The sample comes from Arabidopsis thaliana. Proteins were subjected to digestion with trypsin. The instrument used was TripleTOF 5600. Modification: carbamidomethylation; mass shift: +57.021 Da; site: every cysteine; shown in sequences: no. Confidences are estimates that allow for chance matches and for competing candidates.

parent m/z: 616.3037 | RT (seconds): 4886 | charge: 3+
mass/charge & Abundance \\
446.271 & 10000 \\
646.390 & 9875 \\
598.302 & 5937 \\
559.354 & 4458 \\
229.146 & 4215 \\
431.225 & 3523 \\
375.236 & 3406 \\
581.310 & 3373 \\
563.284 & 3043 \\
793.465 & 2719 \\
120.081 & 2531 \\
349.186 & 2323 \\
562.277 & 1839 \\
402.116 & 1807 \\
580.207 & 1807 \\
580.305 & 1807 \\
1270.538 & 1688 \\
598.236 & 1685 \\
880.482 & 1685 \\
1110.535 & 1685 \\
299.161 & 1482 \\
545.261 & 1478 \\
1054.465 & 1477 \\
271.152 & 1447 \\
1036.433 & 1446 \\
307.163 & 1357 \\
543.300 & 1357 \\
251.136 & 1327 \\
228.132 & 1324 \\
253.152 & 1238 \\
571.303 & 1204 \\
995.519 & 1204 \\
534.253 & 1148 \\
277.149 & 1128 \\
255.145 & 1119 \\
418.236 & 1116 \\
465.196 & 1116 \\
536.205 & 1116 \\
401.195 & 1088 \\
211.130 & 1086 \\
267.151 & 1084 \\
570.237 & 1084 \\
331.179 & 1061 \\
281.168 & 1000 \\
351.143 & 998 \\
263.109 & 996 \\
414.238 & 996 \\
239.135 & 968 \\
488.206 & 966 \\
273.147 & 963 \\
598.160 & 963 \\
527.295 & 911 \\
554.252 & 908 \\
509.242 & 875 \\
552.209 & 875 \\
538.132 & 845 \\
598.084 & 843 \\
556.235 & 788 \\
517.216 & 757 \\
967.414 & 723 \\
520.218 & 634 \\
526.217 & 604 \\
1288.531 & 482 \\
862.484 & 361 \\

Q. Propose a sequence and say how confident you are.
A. AGVAFGSFDDSFSLASLR (confidence 99%)

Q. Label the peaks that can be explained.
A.
y3 +SLR 375.236
y4 +A 446.271
y5 +L 559.354
y6 +S 646.390
y7 +F 793.465
y8 +S 880.482
y9 +D 995.519
y10 +D 1110.535
b3 +AGV 228.132
b10 967.414
b11 +S 1054.465
b13 +FS 1288.531
y8-H2O 862.484
b11-H2O 1036.433
b13-H2O 1270.538
imm F 120.081

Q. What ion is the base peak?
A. The signal at m/z 446.271 corresponds to y4, namely the last 4 residues (ASLR), charge 1+.